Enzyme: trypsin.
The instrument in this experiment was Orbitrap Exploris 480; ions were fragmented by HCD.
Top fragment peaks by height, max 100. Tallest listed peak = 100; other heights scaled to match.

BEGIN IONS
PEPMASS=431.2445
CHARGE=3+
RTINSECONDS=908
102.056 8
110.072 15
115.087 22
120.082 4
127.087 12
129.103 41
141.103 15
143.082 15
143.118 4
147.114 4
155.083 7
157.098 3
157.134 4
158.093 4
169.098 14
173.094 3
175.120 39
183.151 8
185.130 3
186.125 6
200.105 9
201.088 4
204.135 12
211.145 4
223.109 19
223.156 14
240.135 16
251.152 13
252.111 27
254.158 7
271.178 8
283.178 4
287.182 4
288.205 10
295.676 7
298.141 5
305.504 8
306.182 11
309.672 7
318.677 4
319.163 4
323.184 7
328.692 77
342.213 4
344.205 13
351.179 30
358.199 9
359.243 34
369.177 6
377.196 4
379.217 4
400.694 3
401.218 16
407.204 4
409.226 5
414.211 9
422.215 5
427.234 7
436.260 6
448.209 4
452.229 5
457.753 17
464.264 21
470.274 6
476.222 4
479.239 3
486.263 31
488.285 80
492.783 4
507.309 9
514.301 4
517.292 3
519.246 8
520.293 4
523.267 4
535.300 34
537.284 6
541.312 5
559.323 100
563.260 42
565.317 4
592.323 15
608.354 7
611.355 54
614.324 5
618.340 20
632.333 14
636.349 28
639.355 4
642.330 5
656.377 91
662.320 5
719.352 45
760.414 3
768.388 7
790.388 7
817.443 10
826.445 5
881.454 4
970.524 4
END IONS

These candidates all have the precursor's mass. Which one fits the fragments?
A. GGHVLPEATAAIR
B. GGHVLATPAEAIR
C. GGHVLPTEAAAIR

Final answer: B, GGHVLATPAEAIR. Ion matches (b and y): 6 for A, 14 for B and 6 for C.

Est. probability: 99%
Explained peaks: [(175.12, "y1"), (288.21, "y2"), (359.24, "y3"), (488.29, "y4"), (559.32, "y5"), (656.38, "y6"), (328.69, "y6^2"), (379.22, "y7^2"), (252.11, "b3"), (351.18, "b4"), (464.26, "b5"), (535.30, "b6"), (636.35, "b7"), (318.68, "b7^2"), (158.09, "y1-17"), (271.18, "y2-17"), (342.21, "y3-17"), (470.27, "y4-18"), (541.31, "y5-18"), (639.36, "y6-17"), (517.29, "b6-18"), (618.34, "b7-18"), (309.67, "b7-18^2"), (358.20, "b8-18^2"), (323.18, "a4"), (507.31, "a6"), (608.35, "a7"), (141.10, "PA-28 internal"), (155.08, "AT-18 internal"), (157.13, "LA-28 internal"), (169.10, "PA internal"), (173.09, "AT internal"), (185.13, "LA internal"), (201.09, "AE internal"), (298.14, "PAE internal"), (369.18, "PAEA internal"), (102.06, "E immonium"), (110.07, "H immonium")]
Likely also present: EKPMKGEVIAVGPGKLAEDGK, 5+, precursor 431.44. Ions: y1 147.11, y2 204.14, y3 319.16, y4 448.21, y5 519.25, y8 817.44